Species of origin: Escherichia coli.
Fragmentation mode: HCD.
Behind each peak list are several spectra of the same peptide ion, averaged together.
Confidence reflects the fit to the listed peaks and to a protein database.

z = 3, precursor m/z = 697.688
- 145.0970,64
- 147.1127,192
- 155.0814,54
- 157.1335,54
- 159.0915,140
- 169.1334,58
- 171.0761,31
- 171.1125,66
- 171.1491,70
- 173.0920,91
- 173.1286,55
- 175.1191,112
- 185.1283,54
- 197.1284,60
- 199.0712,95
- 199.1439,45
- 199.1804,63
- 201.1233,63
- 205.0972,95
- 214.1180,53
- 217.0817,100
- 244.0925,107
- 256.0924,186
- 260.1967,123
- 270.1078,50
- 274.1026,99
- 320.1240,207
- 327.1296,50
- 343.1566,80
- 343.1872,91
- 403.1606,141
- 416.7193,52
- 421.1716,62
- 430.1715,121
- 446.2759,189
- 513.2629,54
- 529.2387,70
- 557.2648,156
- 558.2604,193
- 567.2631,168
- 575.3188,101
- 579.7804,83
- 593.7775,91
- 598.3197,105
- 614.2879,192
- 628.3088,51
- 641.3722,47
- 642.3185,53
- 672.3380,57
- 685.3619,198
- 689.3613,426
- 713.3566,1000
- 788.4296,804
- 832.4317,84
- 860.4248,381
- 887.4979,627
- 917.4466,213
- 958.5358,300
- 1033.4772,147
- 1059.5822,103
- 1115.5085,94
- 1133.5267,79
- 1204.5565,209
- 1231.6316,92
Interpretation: N[Deamidated]GRIDGVFGDTAVVNEWLK - high
Modifications: deamidation on N1
Theoretical neutral mass: 2090.0433 Da
Intensity explained: 84%
Protein match: ABC transporter arginine-binding protein 1 (artJ, P30860)
Location: 165-183
Annotated peaks:
145.0970 → internal TA-CO
147.1127 → y1
155.0814 → internal TA-H2O
159.0915 → imm. W
171.1125 → internal AV
171.1491 → internal VV-CO
173.0920 → internal TA
199.0712 → internal DT-H2O
199.1439 → internal VV
205.0972 → internal FG
214.1180 → internal VN
217.0817 → internal DT
244.0925 → internal NE
256.0924 → internal GDT-H2O
260.1967 → y2
274.1026 → internal GDT
320.1240 → internal FGD
343.1566 → internal VNE
421.1716 → internal FGDT
430.1715 → internal NEW
446.2759 → y3
529.2387 → internal VNEW
557.2648 → b5
558.2604 → b11-H2O++
567.2631 → b11++
575.3188 → y4
593.7775 → b12-H2O++
614.2879 → b6
672.3380 → y5-NH3
685.3619 → a7
689.3613 → y5
713.3566 → b7
788.4296 → y6
832.4317 → a8
860.4248 → b8
887.4979 → y7
917.4466 → b9
958.5358 → y8
1059.5822 → y9
1115.5085 → b11-H2O
1133.5267 → b11
1204.5565 → b12
1231.6316 → y11